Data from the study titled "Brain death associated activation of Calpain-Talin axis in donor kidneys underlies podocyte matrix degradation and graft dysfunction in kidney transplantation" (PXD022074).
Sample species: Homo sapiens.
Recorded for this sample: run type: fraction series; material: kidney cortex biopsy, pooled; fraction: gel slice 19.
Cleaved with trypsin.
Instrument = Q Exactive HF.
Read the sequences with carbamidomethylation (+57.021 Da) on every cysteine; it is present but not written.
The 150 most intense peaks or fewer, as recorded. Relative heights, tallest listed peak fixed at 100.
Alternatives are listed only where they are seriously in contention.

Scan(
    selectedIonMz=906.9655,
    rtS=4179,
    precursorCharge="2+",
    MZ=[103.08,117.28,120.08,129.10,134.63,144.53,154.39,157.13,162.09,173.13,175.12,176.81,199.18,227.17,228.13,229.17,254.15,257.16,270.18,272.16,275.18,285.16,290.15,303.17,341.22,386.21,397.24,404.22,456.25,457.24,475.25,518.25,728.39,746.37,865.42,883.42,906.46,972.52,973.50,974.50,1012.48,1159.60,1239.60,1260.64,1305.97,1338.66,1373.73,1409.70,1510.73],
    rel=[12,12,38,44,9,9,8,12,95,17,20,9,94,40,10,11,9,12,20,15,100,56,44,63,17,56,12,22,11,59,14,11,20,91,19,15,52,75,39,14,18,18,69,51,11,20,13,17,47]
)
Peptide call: (+42.01)-FLTAVNLEHPEMLEK
Est. probability: 0.80
Other candidates: n/a
Peak identities: imm(F) (120.08) | y1-H2O (129.10) | a1 (162.09) | int NL (228.13) | int TAV-H2O (254.15) | int TAV (272.16) | a2 (275.18) | b2-H2O (285.16) | b2 (303.17) | b3-H2O (386.21) | b3 (404.22) | b4-H2O (457.24) | b4 (475.25) | y6 (746.37) | y7-H2O (865.42) | y7 (883.42) | y8 (1012.48) | y10 (1239.60) | y11 (1338.66) | y12 (1409.70) | y13 (1510.73)